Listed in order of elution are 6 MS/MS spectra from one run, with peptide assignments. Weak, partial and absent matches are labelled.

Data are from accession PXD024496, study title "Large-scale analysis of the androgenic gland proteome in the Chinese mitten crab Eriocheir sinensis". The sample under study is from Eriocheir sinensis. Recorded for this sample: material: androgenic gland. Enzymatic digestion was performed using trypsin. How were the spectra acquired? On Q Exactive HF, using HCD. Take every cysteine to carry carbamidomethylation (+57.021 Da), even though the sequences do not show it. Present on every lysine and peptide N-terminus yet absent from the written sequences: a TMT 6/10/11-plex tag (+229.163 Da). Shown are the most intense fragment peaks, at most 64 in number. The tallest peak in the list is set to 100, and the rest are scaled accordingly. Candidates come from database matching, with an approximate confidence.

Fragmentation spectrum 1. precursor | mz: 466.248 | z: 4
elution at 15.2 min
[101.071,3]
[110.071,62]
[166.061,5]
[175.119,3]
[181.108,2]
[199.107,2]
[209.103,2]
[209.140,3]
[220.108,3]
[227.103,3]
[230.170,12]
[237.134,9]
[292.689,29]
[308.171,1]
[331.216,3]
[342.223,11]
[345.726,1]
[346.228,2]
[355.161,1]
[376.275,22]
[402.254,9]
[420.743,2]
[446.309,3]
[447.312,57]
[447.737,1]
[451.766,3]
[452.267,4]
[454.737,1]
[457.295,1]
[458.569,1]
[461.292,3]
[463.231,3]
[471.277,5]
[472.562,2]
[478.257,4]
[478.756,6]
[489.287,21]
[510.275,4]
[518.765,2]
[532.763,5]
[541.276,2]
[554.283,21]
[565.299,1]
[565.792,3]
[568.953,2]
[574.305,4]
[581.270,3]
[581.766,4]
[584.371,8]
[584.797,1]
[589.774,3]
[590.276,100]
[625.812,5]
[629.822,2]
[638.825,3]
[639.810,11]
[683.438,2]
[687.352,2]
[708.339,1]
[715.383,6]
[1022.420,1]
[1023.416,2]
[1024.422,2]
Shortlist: unknown

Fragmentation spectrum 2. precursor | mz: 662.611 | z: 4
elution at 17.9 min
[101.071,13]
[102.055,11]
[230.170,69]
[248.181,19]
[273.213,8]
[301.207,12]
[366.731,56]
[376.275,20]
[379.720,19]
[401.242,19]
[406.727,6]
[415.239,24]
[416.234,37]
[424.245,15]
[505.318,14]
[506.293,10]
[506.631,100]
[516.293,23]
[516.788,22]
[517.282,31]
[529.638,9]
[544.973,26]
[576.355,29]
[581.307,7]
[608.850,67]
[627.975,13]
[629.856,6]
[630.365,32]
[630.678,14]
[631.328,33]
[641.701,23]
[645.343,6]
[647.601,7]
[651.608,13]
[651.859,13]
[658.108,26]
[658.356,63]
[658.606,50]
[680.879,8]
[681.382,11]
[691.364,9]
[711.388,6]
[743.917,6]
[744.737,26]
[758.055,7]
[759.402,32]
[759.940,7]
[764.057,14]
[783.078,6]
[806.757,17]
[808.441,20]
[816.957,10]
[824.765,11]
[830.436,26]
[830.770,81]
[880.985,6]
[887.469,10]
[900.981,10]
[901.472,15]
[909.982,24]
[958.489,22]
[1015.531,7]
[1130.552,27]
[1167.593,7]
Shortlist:
1. ADTLEQQNKEANN[+0.9840]RAEK 0.98
Mods: deamidation on N13; Monoisotopic mass: 2646.4182 Da
Annotated peaks:
[101.071,13] "Imm-Q"
[102.055,11] "Imm-E"
[230.170,69] "whole tag"
[248.181,19] "none"
[273.213,8] "a1"
[301.207,12] "b1"
[366.731,56] "y4++"
[376.275,20] "y1"
[379.720,19] "none"
[401.242,19] "none"
[406.727,6] "none"
[415.239,24] "y5-H2O++"
[416.234,37] "b2"
[424.245,15] "y5++"
[505.318,14] "y2"
[506.293,10] "none"
[506.631,100] "none"
[516.293,23] "none"
[516.788,22] "y7++"
[517.282,31] "b3"
[529.638,9] "none"
[544.973,26] "y10+++"
[576.355,29] "y3"
[581.307,7] "y8++"
[608.850,67] "none"
[627.975,13] "none"
[629.856,6] "none"
[630.365,32] "b4"
[630.678,14] "none"
[631.328,33] "none"
[641.701,23] "none"
[645.343,6] "none"
[647.601,7] "none"
[651.608,13] "none"
[651.859,13] "none"
[658.108,26] "precursor-H2O++++"
[658.356,63] "precursor-NH3++++"
[658.606,50] "precursor-NH3++++ iso1"
[680.879,8] "none"
[681.382,11] "none"
[691.364,9] "b14+++"
[711.388,6] "none"
[743.917,6] "b9++"
[744.737,26] "y15+++"
[758.055,7] "b16+++"
[759.402,32] "b5"
[759.940,7] "y9++"
[764.057,14] "none"
[783.078,6] "y16+++"
[806.757,17] "none"
[808.441,20] "b10++"
[816.957,10] "y10++"
[824.765,11] "none"
[830.436,26] "none"
[830.770,81] "none"
[880.985,6] "y11++"
[887.469,10] "b6"
[900.981,10] "b12++"
[901.472,15] "none"
[909.982,24] "none"
[958.489,22] "b13++"
[1015.531,7] "b7"
[1130.552,27] "none"
[1167.593,7] "none"

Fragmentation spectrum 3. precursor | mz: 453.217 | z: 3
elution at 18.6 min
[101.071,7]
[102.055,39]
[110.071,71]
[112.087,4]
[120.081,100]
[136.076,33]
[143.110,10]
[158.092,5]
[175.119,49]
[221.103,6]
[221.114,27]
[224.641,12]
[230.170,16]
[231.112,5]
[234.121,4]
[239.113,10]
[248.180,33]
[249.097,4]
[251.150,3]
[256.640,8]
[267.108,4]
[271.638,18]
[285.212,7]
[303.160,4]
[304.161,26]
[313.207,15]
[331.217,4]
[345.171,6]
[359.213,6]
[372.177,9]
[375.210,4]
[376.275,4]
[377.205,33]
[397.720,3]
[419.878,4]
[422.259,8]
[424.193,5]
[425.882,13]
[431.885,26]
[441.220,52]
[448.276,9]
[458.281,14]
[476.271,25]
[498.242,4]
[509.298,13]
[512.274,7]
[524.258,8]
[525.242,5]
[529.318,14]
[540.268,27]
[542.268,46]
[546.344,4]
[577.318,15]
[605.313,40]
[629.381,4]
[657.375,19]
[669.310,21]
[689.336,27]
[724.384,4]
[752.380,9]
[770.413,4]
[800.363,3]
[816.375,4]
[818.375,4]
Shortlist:
1. M[+15.9949]YEFTHER 0.99
Mods: oxidation on M1; Monoisotopic mass: 1356.6335 Da
Annotated peaks:
[101.071,7] "none"
[102.055,39] "Imm-E"
[110.071,71] "Imm-H"
[112.087,4] "Imm-R-NH3"
[120.081,100] "Imm-F"
[136.076,33] "Imm-Y"
[143.110,10] "none"
[158.092,5] "y1-NH3"
[175.119,49] "y1"
[221.103,6] "int(TH-H2O)"
[221.114,27] "y3++"
[224.641,12] "none"
[230.170,16] "whole tag"
[231.112,5] "none"
[234.121,4] "none"
[239.113,10] "int(TH)"
[248.180,33] "none"
[249.097,4] "int(HE-H2O)"
[251.150,3] "none"
[256.640,8] "none"
[267.108,4] "int(HE)"
[271.638,18] "y4++"
[285.212,7] "none"
[303.160,4] "none"
[304.161,26] "y2"
[313.207,15] "none"
[331.217,4] "none"
[345.171,6] "y5++"
[359.213,6] "none"
[372.177,9] "none"
[375.210,4] "none"
[376.275,4] "none"
[377.205,33] "b1"
[397.720,3] "none"
[419.878,4] "none"
[422.259,8] "none"
[424.193,5] "y3-NH3"
[425.882,13] "none"
[431.885,26] "precursor-CH4SO+++"
[441.220,52] "y3"
[448.276,9] "none"
[458.281,14] "none"
[476.271,25] "b2-CH4SO"
[498.242,4] "none"
[509.298,13] "none"
[512.274,7] "a2"
[524.258,8] "y4-H2O"
[525.242,5] "y4-NH3"
[529.318,14] "none"
[540.268,27] "b2"
[542.268,46] "y4"
[546.344,4] "none"
[577.318,15] "none"
[605.313,40] "b3-CH4SO"
[629.381,4] "none"
[657.375,19] "none"
[669.310,21] "b3"
[689.336,27] "y5"
[724.384,4] "none"
[752.380,9] "b4-CH4SO"
[770.413,4] "none"
[800.363,3] "y6-H2O"
[816.375,4] "b4"
[818.375,4] "y6"

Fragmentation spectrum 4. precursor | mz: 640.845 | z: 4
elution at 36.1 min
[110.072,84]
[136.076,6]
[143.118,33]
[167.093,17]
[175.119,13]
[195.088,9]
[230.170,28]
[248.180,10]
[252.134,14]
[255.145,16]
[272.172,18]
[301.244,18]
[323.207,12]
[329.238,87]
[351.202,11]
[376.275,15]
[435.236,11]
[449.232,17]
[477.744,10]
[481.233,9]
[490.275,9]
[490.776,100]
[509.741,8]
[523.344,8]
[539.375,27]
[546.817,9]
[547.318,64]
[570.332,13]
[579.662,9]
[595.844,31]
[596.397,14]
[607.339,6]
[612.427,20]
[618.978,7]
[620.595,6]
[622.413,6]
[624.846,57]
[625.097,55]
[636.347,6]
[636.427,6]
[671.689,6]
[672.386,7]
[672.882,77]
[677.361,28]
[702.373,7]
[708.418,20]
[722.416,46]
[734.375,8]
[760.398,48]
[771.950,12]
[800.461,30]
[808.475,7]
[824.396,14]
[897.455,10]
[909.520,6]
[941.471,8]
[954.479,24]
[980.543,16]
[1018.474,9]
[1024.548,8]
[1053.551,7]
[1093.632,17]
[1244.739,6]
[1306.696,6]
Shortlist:
1. DKYDLPPGVVAHMELYPR picked at isotope +2 0.90
Mods: only the fixed ones; Monoisotopic mass: 2557.3769 Da
Annotated peaks:
[110.072,84] "Imm-H"
[136.076,6] "Imm-Y"
[143.118,33] "none"
[167.093,17] "none"
[175.119,13] "y1"
[195.088,9] "none"
[230.170,28] "whole tag"
[248.180,10] "none"
[252.134,14] "int(PPG)"
[255.145,16] "y2-NH3"
[272.172,18] "y2"
[301.244,18] "none"
[323.207,12] "none"
[329.238,87] "none"
[351.202,11] "int(PPGV)"
[376.275,15] "none"
[435.236,11] "y3"
[449.232,17] "none"
[477.744,10] "none"
[481.233,9] "none"
[490.275,9] "none"
[490.776,100] "b4++"
[509.741,8] "none"
[523.344,8] "none"
[539.375,27] "none"
[546.817,9] "none"
[547.318,64] "b5++"
[570.332,13] "none"
[579.662,9] "none"
[595.844,31] "b6++"
[596.397,14] "none"
[607.339,6] "none"
[612.427,20] "none"
[618.978,7] "none"
[620.595,6] "none"
[622.413,6] "none"
[624.846,57] "none"
[625.097,55] "none"
[636.347,6] "none"
[636.427,6] "none"
[671.689,6] "none"
[672.386,7] "none"
[672.882,77] "b8++"
[677.361,28] "y5"
[702.373,7] "none"
[708.418,20] "none"
[722.416,46] "b9++"
[734.375,8] "none"
[760.398,48] "none"
[771.950,12] "b10++"
[800.461,30] "none"
[808.475,7] "none"
[824.396,14] "none"
[897.455,10] "none"
[909.520,6] "none"
[941.471,8] "none"
[954.479,24] "none"
[980.543,16] "b4"
[1018.474,9] "none"
[1024.548,8] "none"
[1053.551,7] "none"
[1093.632,17] "b5"
[1244.739,6] "none"
[1306.696,6] "none"

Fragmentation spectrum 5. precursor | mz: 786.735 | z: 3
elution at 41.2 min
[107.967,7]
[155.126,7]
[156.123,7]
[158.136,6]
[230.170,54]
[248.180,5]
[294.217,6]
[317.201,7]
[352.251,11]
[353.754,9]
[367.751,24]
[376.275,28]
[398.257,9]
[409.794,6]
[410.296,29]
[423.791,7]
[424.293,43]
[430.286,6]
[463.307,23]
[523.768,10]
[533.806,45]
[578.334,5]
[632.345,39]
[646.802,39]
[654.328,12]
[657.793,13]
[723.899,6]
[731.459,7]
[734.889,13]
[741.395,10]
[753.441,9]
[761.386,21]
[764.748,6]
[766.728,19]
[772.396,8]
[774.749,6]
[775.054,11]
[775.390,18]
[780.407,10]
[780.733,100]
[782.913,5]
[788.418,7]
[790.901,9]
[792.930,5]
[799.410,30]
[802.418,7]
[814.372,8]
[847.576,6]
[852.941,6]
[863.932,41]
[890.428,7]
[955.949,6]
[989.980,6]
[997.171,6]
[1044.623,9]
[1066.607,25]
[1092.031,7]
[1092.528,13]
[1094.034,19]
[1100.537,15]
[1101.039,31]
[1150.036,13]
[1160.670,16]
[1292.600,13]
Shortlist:
1. SLSDEERMDALENQLK plus a sodium ion in place of a proton (+21.982 Da), site not determined 0.90
Annotated peaks:
[107.967,7] "none"
[155.126,7] "none"
[156.123,7] "none"
[158.136,6] "none"
[230.170,54] "whole tag"
[248.180,5] "none"
[294.217,6] "none"
[317.201,7] "b1"
[352.251,11] "none"
[353.754,9] "none"
[367.751,24] "none"
[376.275,28] "y1"
[398.257,9] "none"
[409.794,6] "none"
[410.296,29] "none"
[423.791,7] "none"
[424.293,43] "none"
[430.286,6] "b2"
[463.307,23] "none"
[523.768,10] "b7++"
[533.806,45] "y7++"
[578.334,5] "none"
[632.345,39] "b4"
[646.802,39] "b9++"
[654.328,12] "none"
[657.793,13] "none"
[723.899,6] "none"
[731.459,7] "y4"
[734.889,13] "y10++"
[741.395,10] "none"
[753.441,9] "none"
[761.386,21] "b5"
[764.748,6] "none"
[766.728,19] "none"
[772.396,8] "none"
[774.749,6] "none"
[775.054,11] "none"
[775.390,18] "none"
[780.407,10] "none"
[780.733,100] "precursor-H2O+++"
[782.913,5] "none"
[788.418,7] "none"
[790.901,9] "y11-NH3++"
[792.930,5] "none"
[799.410,30] "y11++"
[802.418,7] "none"
[814.372,8] "b12++"
[847.576,6] "none"
[852.941,6] "none"
[863.932,41] "y12++"
[890.428,7] "b6"
[955.949,6] "y14-H2O++"
[989.980,6] "none"
[997.171,6] "none"
[1044.623,9] "none"
[1066.607,25] "y7"
[1092.031,7] "none"
[1092.528,13] "none"
[1094.034,19] "none"
[1100.537,15] "none"
[1101.039,31] "none"
[1150.036,13] "none"
[1160.670,16] "none"
[1292.600,13] "b9"

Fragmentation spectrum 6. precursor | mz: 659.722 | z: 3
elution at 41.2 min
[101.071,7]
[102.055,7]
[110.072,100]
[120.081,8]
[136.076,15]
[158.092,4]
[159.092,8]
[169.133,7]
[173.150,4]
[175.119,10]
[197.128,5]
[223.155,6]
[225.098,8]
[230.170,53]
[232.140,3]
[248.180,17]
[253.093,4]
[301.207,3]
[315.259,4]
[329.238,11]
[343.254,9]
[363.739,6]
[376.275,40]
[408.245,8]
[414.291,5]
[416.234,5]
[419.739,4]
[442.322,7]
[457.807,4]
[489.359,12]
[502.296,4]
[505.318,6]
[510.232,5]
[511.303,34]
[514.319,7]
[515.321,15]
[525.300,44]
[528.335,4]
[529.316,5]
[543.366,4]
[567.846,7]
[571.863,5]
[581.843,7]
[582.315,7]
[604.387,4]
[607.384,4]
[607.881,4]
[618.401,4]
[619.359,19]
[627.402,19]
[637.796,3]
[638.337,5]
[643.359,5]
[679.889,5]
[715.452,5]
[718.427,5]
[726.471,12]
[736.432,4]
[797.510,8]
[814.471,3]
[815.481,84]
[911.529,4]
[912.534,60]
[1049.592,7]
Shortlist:
1. AVVQVFEGTPGVDAK picked at isotope +2 0.45
Annotated peaks:
[101.071,7] "Imm-Q"
[102.055,7] "Imm-E"
[110.072,100] "none"
[120.081,8] "Imm-F"
[136.076,15] "none"
[158.092,4] "none"
[159.092,8] "none"
[169.133,7] "none"
[173.150,4] "none"
[175.119,10] "none"
[197.128,5] "none"
[223.155,6] "none"
[225.098,8] "none"
[230.170,53] "whole tag"
[232.140,3] "none"
[248.180,17] "none"
[253.093,4] "none"
[301.207,3] "b1"
[315.259,4] "none"
[329.238,11] "none"
[343.254,9] "none"
[363.739,6] "none"
[376.275,40] "y1"
[408.245,8] "y6++"
[414.291,5] "none"
[416.234,5] "none"
[419.739,4] "none"
[442.322,7] "none"
[457.807,4] "none"
[489.359,12] "none"
[502.296,4] "none"
[505.318,6] "none"
[510.232,5] "none"
[511.303,34] "none"
[514.319,7] "none"
[515.321,15] "none"
[525.300,44] "none"
[528.335,4] "none"
[529.316,5] "none"
[543.366,4] "none"
[567.846,7] "none"
[571.863,5] "none"
[581.843,7] "none"
[582.315,7] "none"
[604.387,4] "none"
[607.384,4] "none"
[607.881,4] "none"
[618.401,4] "none"
[619.359,19] "none"
[627.402,19] "b4"
[637.796,3] "none"
[638.337,5] "none"
[643.359,5] "none"
[679.889,5] "none"
[715.452,5] "none"
[718.427,5] "y5"
[726.471,12] "b5"
[736.432,4] "none"
[797.510,8] "none"
[814.471,3] "none"
[815.481,84] "y6"
[911.529,4] "none"
[912.534,60] "none"
[1049.592,7] "none"